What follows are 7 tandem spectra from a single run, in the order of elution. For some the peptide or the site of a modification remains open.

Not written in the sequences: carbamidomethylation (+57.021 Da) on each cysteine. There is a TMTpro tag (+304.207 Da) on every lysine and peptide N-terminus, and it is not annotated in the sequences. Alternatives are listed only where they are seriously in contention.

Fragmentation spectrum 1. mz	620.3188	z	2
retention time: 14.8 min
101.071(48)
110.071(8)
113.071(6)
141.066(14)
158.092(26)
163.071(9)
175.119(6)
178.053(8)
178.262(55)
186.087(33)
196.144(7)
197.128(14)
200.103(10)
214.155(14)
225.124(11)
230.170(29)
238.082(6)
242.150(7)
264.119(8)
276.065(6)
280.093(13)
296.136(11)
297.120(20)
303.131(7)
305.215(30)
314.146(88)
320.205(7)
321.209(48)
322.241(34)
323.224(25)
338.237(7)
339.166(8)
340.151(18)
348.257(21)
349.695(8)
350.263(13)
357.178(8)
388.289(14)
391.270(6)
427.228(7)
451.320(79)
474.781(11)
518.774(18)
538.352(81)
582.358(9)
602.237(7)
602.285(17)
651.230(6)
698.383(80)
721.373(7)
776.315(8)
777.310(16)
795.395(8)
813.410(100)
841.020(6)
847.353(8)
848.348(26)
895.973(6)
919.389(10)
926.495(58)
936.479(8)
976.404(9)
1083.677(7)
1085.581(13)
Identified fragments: no ion series assigned
Peptide call: no reliable match

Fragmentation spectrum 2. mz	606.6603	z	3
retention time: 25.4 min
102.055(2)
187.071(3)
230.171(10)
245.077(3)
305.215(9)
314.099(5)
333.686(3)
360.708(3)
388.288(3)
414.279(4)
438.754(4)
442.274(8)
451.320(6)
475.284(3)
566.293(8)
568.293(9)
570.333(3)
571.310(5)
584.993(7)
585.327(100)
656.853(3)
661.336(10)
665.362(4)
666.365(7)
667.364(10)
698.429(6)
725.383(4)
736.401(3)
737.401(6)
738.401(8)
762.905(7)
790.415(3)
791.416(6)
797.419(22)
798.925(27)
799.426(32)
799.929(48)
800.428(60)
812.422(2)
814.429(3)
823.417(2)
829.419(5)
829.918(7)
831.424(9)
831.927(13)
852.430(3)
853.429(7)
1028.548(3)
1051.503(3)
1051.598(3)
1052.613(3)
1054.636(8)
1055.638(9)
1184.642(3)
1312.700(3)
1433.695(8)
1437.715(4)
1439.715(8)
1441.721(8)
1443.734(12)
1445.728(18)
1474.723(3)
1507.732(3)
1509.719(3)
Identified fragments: no ion series assigned
Peptide call: no peptide assigned

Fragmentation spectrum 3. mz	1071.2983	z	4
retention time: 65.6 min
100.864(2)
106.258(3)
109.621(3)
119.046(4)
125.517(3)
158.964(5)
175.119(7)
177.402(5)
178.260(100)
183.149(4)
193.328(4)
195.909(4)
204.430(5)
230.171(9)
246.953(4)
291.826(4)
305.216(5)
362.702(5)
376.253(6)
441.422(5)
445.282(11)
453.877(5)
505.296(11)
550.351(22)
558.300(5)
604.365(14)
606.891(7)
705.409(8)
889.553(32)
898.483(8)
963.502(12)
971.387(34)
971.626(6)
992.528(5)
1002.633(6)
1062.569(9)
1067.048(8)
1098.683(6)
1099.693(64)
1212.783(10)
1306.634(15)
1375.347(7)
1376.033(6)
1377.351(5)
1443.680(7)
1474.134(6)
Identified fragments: y7 at 1099.693, y5 at 889.553, y7++ at 550.351, b9 at 1306.634, b3 at 604.365, b6 at 963.502, y5++ at 445.282, b2 at 505.296, y8 at 1212.783, b7 at 1062.569, b11++ at 898.483, prec-NH3++++ at 1067.048, b4 at 705.409, y1 at 175.119, y8++ at 606.891, y6 at 1002.633, b1 at 376.253, intact tag at 305.216
Peptide call: AEVTEEVEDGKEEDEEEEAENALPIPANKR
Confidence: high
Molecular formula: C163[13C]21H296N40[15N]6O69

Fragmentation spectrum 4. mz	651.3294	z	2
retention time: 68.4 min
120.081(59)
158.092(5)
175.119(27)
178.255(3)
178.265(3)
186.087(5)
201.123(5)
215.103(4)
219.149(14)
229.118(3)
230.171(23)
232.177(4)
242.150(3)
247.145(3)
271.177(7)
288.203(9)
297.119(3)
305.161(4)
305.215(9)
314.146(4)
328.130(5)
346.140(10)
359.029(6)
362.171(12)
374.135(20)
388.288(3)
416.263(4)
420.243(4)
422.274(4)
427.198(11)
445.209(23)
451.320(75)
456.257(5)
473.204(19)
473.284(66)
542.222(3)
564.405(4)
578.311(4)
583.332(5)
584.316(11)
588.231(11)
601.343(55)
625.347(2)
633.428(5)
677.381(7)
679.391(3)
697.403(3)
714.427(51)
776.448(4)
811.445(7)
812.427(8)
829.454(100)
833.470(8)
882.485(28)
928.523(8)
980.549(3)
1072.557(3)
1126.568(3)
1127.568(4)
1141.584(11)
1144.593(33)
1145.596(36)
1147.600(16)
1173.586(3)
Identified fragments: no ion series assigned
Peptide call: no confident match
Some peaks fit a peptide that may have been co-isolated: DASVVGFFR [z=2] - y1 at 175.119, b3 at 578.311, y5 at 625.347, b4 at 677.381, b5 at 776.448, y7 at 811.445, b6 at 833.470, y8 at 882.485

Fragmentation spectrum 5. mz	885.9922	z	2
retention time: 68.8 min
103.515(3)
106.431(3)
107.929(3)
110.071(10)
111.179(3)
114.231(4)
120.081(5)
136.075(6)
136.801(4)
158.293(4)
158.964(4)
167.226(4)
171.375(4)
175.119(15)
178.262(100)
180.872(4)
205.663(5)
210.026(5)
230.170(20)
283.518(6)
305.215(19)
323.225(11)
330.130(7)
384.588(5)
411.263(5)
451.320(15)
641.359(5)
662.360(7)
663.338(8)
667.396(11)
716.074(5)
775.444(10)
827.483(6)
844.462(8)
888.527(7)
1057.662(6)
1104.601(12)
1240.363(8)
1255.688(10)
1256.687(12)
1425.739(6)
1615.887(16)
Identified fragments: no ion series assigned
Peptide call: not identified

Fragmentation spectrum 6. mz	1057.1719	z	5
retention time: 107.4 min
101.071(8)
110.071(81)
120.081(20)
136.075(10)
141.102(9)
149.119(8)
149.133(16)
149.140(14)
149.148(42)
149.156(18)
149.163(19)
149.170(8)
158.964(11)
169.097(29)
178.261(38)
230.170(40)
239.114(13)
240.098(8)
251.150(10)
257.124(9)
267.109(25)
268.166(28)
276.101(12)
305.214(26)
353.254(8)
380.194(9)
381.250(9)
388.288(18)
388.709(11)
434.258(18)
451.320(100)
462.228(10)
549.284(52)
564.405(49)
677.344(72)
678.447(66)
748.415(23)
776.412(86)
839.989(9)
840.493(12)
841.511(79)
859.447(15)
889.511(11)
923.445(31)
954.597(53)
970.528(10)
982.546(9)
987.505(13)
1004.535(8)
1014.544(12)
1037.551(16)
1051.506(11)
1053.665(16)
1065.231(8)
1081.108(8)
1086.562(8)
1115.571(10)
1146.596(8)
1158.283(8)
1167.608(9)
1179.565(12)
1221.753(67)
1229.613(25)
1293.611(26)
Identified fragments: y1 at 451.320, b4 at 776.412, H immonium at 110.071, y4 at 841.511, b3 at 677.344, y8 at 1221.753, y3 at 678.447, y5 at 954.597, b2 at 549.284, y2 at 564.405, b5 at 923.445, internal-PA at 169.097, internal-PAV at 268.166, b8 at 1293.611, intact tag at 305.214, b8-CH4SO at 1229.613, internal-HE at 267.109, a4 at 748.415, F immonium at 120.081, b1 at 434.258, y6 at 1053.665, b5-CH4SO at 859.447, b6-CH4SO at 987.505, internal-HE-CO at 239.114, internal-M(ox)Q at 276.101, b7 at 1179.565, internal-PPKFD at 889.511, b6 at 1051.506, Y immonium at 136.075, b7-CH4SO at 1115.571, internal-LH at 251.150, internal-PA-CO at 141.102, internal-QQ at 257.124, internal-PAVL at 381.250, internal-LHE at 380.194, Q immonium at 101.071
Peptide call: EDQVM(ox)QQNPPKFDKIEDM(ox)AMLTFLHEPAVLYNLK
Confidence: low
Alternative assignments: EDQVM(ox)QQNPPKFDKIEDMAM(ox)LTFLHEPAVLYNLK [low]

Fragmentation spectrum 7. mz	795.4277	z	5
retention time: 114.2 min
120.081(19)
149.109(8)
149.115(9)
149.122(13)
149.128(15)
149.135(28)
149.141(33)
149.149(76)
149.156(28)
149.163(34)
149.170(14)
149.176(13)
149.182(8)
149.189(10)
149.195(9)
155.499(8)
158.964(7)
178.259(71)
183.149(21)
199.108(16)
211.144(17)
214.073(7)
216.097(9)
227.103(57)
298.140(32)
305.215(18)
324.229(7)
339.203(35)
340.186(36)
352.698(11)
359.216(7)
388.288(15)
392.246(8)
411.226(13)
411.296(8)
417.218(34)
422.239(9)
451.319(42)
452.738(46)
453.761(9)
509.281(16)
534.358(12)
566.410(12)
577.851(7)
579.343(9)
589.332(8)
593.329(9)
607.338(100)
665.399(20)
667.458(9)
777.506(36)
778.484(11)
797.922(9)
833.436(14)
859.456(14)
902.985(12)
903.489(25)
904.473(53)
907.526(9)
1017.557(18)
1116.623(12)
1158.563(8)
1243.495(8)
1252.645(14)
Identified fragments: b3 at 607.338, b6 at 904.473, y1 at 451.319, internal-PLQ at 339.203, internal-PEA at 298.140, y3-CH4SO at 665.399, F immonium at 120.081, b7 at 1017.557, intact tag at 305.215, y8-CH4SO at 1252.645, b5 at 833.436, internal-PEAL at 411.226, b8 at 1116.623, y4-CH4SO at 778.484, a3 at 579.343, y5-CH4SO at 907.526, b3-H2O at 589.332, b1 at 392.246
Peptide call: SSQPEALVSLTNNAVAFAPLQTLTDEEIM(ox)MK
Confidence: very low
Alternative assignments: SSQPEALVSLTNNAVAFAPLQTLTDEEIMM(ox)K [very low]

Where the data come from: This one is from Mus musculus. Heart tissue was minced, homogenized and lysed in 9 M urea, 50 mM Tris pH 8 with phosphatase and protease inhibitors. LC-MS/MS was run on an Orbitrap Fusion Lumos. Enzymatic digestion was performed using trypsin. Setup: Orbitrap Fusion Lumos, HCD.